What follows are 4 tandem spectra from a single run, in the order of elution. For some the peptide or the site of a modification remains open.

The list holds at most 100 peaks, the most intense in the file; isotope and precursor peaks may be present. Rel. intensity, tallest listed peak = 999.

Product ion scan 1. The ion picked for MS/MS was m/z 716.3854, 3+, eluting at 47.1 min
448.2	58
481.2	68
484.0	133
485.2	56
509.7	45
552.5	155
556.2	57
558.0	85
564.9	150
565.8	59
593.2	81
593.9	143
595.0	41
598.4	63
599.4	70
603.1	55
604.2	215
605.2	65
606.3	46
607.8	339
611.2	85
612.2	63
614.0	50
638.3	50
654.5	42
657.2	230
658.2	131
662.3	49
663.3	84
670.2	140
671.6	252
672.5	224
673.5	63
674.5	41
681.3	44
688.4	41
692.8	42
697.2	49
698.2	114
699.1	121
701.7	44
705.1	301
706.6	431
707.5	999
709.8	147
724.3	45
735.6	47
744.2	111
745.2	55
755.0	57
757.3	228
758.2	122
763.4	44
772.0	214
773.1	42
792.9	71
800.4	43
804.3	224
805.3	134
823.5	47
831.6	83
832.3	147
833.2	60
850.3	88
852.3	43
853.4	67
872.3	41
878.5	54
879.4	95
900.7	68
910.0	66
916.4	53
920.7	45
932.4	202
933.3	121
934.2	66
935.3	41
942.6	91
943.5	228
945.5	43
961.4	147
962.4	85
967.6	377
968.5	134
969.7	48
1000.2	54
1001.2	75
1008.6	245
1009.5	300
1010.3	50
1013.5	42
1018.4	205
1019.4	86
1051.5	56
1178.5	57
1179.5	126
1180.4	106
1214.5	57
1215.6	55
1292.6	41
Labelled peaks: 448.2 -> y4; 604.2 -> y6; 705.1 -> y7; 804.3 -> y8; 932.4 -> y9; 564.9 -> y11++; 593.2 -> y12++; 706.6 -> y14++; 910.0 -> y18++; 967.6 -> y19++; 484.0 -> b4; 638.3 -> b6; 832.3 -> b8; 961.4 -> b9; 1018.4 -> b10; 509.7 -> b10++; 558.0 -> b11++; 1214.5 -> b12; 607.8 -> b12++; 772.0 -> b15++; 800.4 -> b16++; 485.2 -> b4 M+1; 605.2 -> y6 M+1; 805.3 -> y8 M+1; 833.2 -> b8 M+1; 933.3 -> y9 M+1; 962.4 -> b9 M+1; 1019.4 -> b10 M+1; 1215.6 -> b12 M+1
Interpretation: VLDRPGPPEGPVQVTGVTAEK via the M+1 peak, probability 90%
Matched intensity: 37% | Observed mass: 2146.134 Da (M+1 peak)

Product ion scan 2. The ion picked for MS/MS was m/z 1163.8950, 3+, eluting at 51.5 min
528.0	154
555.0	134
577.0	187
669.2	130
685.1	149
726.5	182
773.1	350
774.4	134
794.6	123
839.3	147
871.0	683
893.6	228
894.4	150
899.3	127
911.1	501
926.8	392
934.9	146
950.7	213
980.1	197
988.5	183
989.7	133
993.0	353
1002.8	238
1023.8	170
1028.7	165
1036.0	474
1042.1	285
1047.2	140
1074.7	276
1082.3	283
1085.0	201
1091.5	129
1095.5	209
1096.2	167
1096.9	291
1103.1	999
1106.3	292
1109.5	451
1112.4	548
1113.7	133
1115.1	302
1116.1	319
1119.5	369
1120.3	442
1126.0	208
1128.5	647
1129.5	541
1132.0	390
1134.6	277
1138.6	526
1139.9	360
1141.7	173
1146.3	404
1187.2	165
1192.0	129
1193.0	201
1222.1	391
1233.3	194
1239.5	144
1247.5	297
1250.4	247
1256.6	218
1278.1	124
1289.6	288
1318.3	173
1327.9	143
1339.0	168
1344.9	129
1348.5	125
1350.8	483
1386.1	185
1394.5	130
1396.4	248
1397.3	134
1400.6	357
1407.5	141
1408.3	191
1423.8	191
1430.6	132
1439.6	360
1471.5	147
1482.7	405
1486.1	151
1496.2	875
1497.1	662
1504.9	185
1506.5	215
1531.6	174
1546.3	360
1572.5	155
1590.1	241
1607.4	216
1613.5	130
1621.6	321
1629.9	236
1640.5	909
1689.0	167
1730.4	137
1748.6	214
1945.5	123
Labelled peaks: 528.0 -> y10++; 1141.7 -> y11; 1430.6 -> y14; 773.1 -> y15++; 871.0 -> y17++; 934.9 -> y18++; 1085.0 -> y21++; 1128.5 -> y22++; 1193.0 -> y23++; 1256.6 -> y24++; 1496.2 -> y28++; 1126.0 -> y32+++; 1407.5 -> b13; 1748.6 -> b16
Interpretation: IPSTVDSNYQQSSVNQPVNAMSSQAAN(+0.98)ARPTPK via the M+1 peak, probability 55%; IPSTVDSN(+0.98)YQQSSVNQPVNAMSSQAAN(+0.98)ARPTPK, probability 15%; something unlisted, probability 30%
The extra dalton could be deamidation or an isotope peak.
Observed mass: 3488.663 Da (M+1 peak)

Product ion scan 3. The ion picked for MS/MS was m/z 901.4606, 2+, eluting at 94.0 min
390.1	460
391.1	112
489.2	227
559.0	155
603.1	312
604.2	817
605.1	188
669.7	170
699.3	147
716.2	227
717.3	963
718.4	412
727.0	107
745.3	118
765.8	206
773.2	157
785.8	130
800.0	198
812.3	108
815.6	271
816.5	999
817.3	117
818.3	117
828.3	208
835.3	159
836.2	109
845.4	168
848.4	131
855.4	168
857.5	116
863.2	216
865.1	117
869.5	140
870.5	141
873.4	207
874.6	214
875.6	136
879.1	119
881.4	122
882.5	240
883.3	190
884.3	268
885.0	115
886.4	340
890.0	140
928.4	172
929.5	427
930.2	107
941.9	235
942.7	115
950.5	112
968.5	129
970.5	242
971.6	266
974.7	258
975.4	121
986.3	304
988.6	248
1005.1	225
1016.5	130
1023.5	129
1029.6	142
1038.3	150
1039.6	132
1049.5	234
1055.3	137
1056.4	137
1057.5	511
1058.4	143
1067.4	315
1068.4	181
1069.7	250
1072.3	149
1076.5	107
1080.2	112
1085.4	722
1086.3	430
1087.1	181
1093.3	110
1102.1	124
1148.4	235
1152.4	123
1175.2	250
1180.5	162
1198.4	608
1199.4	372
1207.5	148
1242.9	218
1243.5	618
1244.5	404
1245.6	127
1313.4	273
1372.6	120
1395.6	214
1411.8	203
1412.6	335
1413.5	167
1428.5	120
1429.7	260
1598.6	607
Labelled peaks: 390.1 -> y3; 489.2 -> y4; 604.2 -> y5; 717.3 -> y6; 929.5 -> y8; 1057.5 -> y9; 1243.5 -> y10; 1372.6 -> y11; 1429.7 -> y12; 559.0 -> b6; 745.3 -> b7; 986.3 -> b9; 1085.4 -> b10; 1198.4 -> b11; 1412.6 -> b13; 1598.6 -> b14; 699.3 -> y6-H2O; 1067.4 -> b10-H2O; 1180.5 -> b11-H2O; 1395.6 -> b13-NH3; 816.5 -> y7 or y14++; 873.4 -> b8 or y15++; 391.1 -> y3 M+1; 605.1 -> y5 M+1; 718.4 -> y6 M+1; 1058.4 -> y9 M+1; 1086.3 -> b10 M+1; 1199.4 -> b11 M+1; 1244.5 -> y10 M+1; 1413.5 -> b13 M+1
Interpretation: GLSDGEWQLVLN(+0.98)VWGK, probability 98%
Precursor error: +1.1 ppm | Matched intensity: 49% | Observed mass: 1800.907 Da

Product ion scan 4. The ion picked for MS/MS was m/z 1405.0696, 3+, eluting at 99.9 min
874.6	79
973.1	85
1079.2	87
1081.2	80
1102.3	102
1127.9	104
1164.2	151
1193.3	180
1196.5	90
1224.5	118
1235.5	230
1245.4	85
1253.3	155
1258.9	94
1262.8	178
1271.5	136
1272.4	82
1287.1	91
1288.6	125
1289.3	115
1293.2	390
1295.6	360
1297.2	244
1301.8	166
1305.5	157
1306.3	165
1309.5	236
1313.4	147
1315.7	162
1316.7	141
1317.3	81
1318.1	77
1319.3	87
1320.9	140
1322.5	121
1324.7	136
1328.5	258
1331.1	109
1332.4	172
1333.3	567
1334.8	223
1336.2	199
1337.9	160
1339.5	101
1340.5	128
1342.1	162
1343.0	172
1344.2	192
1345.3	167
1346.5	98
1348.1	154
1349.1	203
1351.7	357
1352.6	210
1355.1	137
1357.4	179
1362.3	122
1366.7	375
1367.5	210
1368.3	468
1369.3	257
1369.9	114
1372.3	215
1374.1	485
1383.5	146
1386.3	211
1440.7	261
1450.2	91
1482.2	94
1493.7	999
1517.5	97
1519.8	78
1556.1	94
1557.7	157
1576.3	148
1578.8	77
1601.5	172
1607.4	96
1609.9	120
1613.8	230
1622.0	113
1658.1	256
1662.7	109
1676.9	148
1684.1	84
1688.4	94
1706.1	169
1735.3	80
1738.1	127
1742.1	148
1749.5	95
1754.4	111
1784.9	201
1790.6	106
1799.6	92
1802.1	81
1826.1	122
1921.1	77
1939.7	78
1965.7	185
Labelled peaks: 1193.3 -> y21++; 1288.6 -> b13; 1519.8 -> b15; 1328.5 -> b26++; 1706.1 -> b32++; 1754.4 -> b33++
Interpretation: LALYTACGGVNPQQCLPVLLDVGTNNEELLRDPLYIGLK, probability 40%; something unlisted, probability 60%
Observed mass: 4212.187 Da

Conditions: Digestion of the proteins employed trypsin. Method used for fragmentation: CID. Fragments were measured at unit resolution, so match them within 0.5 m/z.